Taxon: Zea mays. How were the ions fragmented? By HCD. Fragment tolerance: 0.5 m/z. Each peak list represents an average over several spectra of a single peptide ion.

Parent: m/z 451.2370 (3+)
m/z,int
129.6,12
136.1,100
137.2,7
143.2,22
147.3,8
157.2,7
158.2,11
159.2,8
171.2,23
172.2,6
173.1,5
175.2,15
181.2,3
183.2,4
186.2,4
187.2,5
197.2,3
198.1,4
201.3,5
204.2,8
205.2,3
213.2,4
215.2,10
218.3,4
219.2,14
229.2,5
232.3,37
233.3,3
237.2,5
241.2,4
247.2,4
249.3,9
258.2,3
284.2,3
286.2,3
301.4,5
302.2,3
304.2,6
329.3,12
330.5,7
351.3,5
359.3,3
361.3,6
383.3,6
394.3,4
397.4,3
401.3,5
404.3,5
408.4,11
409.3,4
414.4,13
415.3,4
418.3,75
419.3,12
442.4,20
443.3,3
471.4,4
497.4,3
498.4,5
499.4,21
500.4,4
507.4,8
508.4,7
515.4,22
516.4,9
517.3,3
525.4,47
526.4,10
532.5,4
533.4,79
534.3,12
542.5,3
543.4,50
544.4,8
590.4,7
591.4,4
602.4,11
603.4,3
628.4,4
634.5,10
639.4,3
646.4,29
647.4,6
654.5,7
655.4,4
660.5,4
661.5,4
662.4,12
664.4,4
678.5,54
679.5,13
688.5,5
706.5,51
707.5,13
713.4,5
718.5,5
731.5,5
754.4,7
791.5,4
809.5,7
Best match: RTALTYLDGEGR [very high, 99%]
Mods: none
Molecular formula: C57H94N18O20
Calculated monoisotopic mass: 1350.6892 Da
Intensity explained: 56%
Peak identities: b2 2+ 129.6; imm. Y 136.1; y1-NH3 158.2; y1 175.2; y2-NH3 215.2; y2 232.3; b3 329.3; y3 361.3; a4 414.4; y4 418.3; y4 isotope 419.3; b4 442.4; b4 isotope 443.3; a5 515.4; b5-H2O 525.4; y5 533.4; y5 isotope 534.3; b5 543.4; b5 isotope 544.4; y6 646.4; y6 isotope 647.4; b6 706.5; b6 isotope 707.5; y7 809.5